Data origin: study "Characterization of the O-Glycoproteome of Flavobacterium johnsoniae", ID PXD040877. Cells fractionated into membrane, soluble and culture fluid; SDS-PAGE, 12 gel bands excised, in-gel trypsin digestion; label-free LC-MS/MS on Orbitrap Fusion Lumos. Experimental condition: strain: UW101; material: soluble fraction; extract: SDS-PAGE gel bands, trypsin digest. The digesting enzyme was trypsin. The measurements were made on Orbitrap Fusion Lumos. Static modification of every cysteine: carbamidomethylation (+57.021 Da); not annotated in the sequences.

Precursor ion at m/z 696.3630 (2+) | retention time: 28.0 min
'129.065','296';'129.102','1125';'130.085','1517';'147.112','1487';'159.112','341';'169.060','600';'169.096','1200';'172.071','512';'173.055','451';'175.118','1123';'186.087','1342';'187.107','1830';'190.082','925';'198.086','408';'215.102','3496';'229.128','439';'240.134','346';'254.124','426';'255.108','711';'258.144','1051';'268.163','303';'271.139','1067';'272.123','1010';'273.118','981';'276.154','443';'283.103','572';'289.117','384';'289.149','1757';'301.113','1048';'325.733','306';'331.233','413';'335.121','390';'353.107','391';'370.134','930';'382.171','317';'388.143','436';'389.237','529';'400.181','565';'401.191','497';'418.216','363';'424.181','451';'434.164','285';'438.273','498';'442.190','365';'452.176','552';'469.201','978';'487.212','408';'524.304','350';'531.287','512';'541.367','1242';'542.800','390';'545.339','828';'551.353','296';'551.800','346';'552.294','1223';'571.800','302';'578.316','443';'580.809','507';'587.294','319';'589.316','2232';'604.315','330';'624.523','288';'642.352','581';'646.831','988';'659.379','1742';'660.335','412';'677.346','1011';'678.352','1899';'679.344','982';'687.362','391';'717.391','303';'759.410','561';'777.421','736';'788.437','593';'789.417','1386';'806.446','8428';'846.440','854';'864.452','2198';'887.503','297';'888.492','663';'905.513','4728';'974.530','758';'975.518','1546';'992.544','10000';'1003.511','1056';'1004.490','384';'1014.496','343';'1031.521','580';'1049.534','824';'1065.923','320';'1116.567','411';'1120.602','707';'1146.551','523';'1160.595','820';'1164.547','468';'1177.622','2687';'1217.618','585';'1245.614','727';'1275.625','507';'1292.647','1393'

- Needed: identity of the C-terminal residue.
  K (lysine).

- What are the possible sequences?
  {"VDGQSVFNRLEK": "very strong"}

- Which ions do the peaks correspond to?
  y1 +K 147.112, y2 +E 276.154, y3 +L 389.237, y4 +R 545.339, y5 +N 659.379, y6 +F 806.446, y7 +V 905.513, y8 +S 992.544, y9 +Q 1120.602, y10 +G 1177.622, y10 2+ 589.316, y11 +D 1292.647, y11 2+ 646.831, b2 +VD 215.102, b3 +G 272.123, b4 +Q 400.181, b5 +S 487.212, b10 1116.567, b11 +E 1245.614, y1-H2O 129.102, y1-NH3 130.085, y2-H2O 258.144, y5-NH3 642.352, y6-H2O 788.437, y6-NH3 789.417, y7-H2O 887.503, y7-NH3 888.492, y8-H2O 974.530, y8-NH3 975.518, y9-H2O 2+ 551.800, y9-NH3 2+ 552.294, y10-NH3 1160.595, y10-NH3 2+ 580.809, y11-NH3 1275.625, b4-H2O 382.171, b5-H2O 469.201, a2 187.107, a11 1217.618, precursor-H2O 2+ 687.362, int(DG) 173.055, int(GQ) 186.087, int(GQS-H2O) 255.108, int(GQS) 273.118, int(DGQ) 301.113, int(DGQS) 388.143, int(FNR) 418.216

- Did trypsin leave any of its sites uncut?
  Number missed: 1, directly after R9.

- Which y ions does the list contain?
  y1, y2, y3, y4, y5, y6, y7, y8, y9, y10 and y11.

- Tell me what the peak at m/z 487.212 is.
  m/z 487.212 is identified as b5, representing the first 5 residues (VDGQS), charge 1+.